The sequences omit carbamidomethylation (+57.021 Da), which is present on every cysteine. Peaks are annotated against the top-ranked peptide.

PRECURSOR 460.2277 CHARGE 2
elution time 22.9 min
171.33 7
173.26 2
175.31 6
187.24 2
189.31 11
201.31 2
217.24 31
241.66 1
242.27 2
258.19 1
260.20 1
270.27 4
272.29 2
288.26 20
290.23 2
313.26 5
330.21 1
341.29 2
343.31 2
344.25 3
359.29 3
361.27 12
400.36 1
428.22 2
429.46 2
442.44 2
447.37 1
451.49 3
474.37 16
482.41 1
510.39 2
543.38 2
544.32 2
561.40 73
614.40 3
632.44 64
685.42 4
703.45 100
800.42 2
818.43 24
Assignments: {"175.31": "y1", "290.23": "y2", "361.27": "y3", "474.37": "y4", "561.40": "y5", "632.44": "y6", "703.45": "y7", "818.43": "y8", "217.24": "b2", "288.26": "b3", "359.29": "b4", "344.25": "y3-NH3", "614.40": "y6-H2O", "685.42": "y7-H2O", "800.42": "y8-H2O", "270.27": "b3-H2O", "341.29": "b4-H2O", "189.31": "a2", "451.49": "prec-H2O^2"}
Peptide call: TDAASLADR (0.99)
Modified residues: none
Explained intensity: 90%
Bonds covered: 8 of 8
Observed mass: 918.441 Da

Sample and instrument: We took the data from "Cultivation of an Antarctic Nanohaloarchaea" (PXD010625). Conditions of this sample: run type: fraction series; organism: Candidatus Nanohaloarchaeum antarcticus with Halorubrum lacusprofundi (enrichment co-culture); material: cells (whole cell protein extract); extract: SDS-PAGE gel slice, in-gel trypsin digest; fraction: gel slice below 52 kDa. Digestion was done with trypsin. The mass spectrometer was Orbitrap Fusion Lumos. Fragment masses are of low resolution, good to about 0.5 m/z.